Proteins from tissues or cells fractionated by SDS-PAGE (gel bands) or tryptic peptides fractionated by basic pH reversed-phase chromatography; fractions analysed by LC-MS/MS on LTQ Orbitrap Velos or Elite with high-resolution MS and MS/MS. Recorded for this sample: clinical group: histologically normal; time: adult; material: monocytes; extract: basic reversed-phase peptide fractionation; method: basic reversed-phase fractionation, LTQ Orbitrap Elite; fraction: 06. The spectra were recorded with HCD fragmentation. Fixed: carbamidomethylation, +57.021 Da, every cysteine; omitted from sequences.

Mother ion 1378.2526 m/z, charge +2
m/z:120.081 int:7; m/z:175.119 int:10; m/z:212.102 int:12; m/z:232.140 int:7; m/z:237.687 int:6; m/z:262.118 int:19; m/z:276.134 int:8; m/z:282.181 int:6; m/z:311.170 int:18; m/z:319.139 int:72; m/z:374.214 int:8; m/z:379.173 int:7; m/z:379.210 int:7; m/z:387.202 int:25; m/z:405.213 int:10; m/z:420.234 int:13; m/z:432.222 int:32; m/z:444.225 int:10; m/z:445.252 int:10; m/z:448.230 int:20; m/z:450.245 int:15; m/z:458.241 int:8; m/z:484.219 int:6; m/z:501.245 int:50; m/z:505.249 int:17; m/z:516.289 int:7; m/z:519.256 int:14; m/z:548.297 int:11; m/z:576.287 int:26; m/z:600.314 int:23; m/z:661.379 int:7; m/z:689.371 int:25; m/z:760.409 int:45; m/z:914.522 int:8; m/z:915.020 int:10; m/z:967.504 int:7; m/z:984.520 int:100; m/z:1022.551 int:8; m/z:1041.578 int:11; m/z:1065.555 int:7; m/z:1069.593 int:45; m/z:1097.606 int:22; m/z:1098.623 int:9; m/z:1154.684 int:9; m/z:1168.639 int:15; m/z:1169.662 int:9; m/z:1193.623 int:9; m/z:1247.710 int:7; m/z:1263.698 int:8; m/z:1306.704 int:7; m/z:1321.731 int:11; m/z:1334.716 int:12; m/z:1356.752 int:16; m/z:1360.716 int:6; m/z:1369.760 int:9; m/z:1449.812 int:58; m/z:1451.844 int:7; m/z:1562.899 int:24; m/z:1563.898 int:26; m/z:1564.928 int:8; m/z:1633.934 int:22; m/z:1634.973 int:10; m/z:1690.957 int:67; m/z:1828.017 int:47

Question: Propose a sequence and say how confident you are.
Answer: [Carbamyl]-AFGLSVPNVHGALAPLAIPSAAAAAAAAGR
Certainty: 99%

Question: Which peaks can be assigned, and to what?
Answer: 175.119 = y1 | 232.140 = y2 | 374.214 = y4 | 445.252 = y5 | 516.289 = y6 | 984.520 = y12 | 1097.606 = y13 | 1168.639 = y14 | 1449.812 = y17 | 1562.899 = y18 | 1633.934 = y19 | 1690.957 = y20 | 1828.017 = y21 | 914.522 = y21++ | 1069.593 = y24++ | 1247.710 = y28++ | 262.118 = b2 | 319.139 = b3 | 432.222 = b4 | 519.256 = b5 | 1065.555 = b10 | 967.504 = y12-NH3 | 501.245 = b5-H2O | 600.314 = b6-H2O | 212.102 = internal PN | 282.181 = internal LAP | 311.170 = internal VPN | 379.210 = internal HGAL | 405.213 = internal FGLS | 448.230 = internal PNVH | 505.249 = internal PNVHG | 576.287 = internal PNVHGA | 120.081 = Imm-F | 915.020 = y21++ 13C | 1563.898 = y18 13C

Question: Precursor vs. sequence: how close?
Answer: That is an error of -0.8 ppm, since the calculated m/z is 1378.2537.

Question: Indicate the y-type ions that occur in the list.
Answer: y1, y2, y4, y5, y6, y12, y13, y14, y17, y18, y19, y20, y21, y24 and y28.

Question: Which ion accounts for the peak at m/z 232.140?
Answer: The peak at m/z 232.140 comes from y2, that is, the last 2 residues (GR), charge 1+.

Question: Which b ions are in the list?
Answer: b2, b3, b4, b5 and b10.